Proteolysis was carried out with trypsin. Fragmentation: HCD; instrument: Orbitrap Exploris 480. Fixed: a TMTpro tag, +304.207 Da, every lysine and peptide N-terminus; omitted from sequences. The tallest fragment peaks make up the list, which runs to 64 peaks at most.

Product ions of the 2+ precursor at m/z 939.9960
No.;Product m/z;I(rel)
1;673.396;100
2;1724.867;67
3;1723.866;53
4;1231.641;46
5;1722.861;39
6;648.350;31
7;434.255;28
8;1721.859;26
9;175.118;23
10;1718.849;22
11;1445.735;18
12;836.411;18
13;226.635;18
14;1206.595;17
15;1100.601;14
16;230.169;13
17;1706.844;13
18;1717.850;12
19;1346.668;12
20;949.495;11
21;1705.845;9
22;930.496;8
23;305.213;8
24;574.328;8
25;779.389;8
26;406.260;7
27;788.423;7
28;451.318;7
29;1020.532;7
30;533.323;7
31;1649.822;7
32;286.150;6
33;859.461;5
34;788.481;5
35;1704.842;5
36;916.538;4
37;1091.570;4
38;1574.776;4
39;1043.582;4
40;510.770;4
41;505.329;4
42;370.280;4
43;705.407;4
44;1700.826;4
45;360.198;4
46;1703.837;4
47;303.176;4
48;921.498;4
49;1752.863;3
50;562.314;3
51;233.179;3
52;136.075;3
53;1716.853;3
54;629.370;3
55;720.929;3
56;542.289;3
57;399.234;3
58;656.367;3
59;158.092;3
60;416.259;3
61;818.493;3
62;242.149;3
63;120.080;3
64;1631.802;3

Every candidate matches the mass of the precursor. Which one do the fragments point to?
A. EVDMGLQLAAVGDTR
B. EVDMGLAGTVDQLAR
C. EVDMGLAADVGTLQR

The answer is C, EVDMGLAADVGTLQR.

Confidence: confident, 99%
What each peak is: y6 at 673.396 | y12 at 1231.641 | b3 at 648.350 | b1 at 434.255 | y1 at 175.118 | y14 at 1445.735 | b5 at 836.411 | b9 at 1206.595 | y11 at 1100.601 | y13 at 1346.668 | b6 at 949.495 | y9 at 930.496 | cleaved tag at 305.213 | y5 at 574.328 | b4 at 779.389 | a1 at 406.260 | y7 at 788.423 | b7 at 1020.532 | b2 at 533.323 | y2-NH3 at 286.150 | y8 at 859.461 | b8 at 1091.570 | y10 at 1043.582 | a2 at 505.329 | y2 at 303.176 | a6 at 921.498 | y11-NH3 2+ at 542.289 | y3-NH3 at 399.234 | y6-NH3 at 656.367 | y1-NH3 at 158.092 | y3 at 416.259 | internal-LQ at 242.149